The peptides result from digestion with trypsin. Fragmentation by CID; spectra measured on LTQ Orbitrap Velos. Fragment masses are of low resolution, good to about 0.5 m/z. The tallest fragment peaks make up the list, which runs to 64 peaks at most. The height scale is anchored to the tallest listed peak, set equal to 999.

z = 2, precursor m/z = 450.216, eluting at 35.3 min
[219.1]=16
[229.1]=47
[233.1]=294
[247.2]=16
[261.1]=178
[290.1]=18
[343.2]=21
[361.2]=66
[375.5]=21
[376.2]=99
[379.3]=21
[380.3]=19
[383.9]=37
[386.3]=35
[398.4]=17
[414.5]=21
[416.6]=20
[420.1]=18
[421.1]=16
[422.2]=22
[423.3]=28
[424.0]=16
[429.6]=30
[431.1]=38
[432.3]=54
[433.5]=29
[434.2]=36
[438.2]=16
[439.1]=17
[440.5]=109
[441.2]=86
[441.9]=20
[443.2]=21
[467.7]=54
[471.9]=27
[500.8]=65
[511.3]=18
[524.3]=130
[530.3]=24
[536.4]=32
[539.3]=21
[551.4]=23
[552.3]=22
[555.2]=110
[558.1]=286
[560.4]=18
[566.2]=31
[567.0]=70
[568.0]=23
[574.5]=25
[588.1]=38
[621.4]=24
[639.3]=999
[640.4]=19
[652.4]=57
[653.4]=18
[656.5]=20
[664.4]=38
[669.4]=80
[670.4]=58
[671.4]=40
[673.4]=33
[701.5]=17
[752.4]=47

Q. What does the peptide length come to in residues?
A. 7 residues long.

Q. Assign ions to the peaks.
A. y3 = 361.2, y4 = 524.3, y5 = 639.3, y6 = 752.4, b2 = 261.1, b3 = 376.2, b4 = 539.3, y3-H2O = 343.2, a2 = 233.1, p-H2O++ = 441.2, y5 isotope = 640.4

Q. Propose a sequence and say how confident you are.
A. FLDYADR
Estimated probability: 0.99

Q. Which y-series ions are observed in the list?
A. y3, y4, y5 and y6.

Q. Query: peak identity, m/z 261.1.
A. m/z 261.1, ion b2, the first 2 residues (FL), charge 1+.

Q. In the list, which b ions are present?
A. b2, b3 and b4.